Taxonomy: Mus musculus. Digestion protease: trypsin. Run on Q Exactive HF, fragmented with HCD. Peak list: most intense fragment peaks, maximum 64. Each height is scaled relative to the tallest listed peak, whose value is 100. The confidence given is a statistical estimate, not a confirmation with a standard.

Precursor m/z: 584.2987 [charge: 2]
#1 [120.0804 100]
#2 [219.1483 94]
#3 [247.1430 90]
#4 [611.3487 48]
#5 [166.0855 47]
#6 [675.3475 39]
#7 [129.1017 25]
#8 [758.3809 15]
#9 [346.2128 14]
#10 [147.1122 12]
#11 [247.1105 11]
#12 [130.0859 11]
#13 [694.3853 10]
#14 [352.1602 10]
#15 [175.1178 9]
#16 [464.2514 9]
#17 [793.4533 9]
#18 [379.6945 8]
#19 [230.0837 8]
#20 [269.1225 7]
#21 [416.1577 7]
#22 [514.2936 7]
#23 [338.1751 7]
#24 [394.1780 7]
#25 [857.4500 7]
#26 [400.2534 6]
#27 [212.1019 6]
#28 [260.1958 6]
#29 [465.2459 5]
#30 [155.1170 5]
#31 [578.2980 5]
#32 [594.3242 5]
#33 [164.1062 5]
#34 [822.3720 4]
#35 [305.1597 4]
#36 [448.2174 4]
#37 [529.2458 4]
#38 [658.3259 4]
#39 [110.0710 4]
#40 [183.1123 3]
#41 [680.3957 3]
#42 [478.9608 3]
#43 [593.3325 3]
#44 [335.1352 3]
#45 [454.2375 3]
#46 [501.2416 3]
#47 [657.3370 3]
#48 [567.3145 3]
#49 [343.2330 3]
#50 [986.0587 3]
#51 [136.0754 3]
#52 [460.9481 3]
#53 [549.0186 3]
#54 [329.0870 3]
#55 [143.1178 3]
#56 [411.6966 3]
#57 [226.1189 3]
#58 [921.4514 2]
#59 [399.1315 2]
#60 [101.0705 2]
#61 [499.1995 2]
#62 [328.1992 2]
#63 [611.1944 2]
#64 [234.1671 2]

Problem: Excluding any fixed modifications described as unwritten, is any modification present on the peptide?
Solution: Yep: oxidation on M4 and oxidation on M8.

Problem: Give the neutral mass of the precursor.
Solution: 1166.583 Da, the result of (m/z minus 1.00728) times 2.

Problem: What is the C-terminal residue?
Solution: Lysine, symbol K.

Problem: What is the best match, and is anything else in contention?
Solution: VFVM(ox)PNGM(ox)LK - 0.99

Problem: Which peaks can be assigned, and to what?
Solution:
120.0804 F immonium
129.1017 y1-H2O
130.0859 y1-NH3
147.1122 y1
212.1019 int(PN)
219.1483 a2
247.1105 int(VM(ox))
247.1430 b2
260.1958 y2
269.1225 int(PNG)
328.1992 b3-H2O
338.1751 y6^2
343.2330 y3-CH4SO
346.2128 b3
379.6945 y7-CH4SO^2
394.1780 int(FVM(ox))
400.2534 y4-CH4SO
411.6966 y7^2
416.1577 int(M(ox)PNG)
464.2514 y4
514.2936 y5-CH4SO
578.2980 y5
611.3487 y6-CH4SO
658.3259 y6-NH3
675.3475 y6
758.3809 y7-CH4SO
822.3720 y7
857.4500 y8-CH4SO
921.4514 y8

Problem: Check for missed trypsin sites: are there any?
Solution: None.

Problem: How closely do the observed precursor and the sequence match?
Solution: The expected m/z is 584.2987, making the error +0.1 ppm.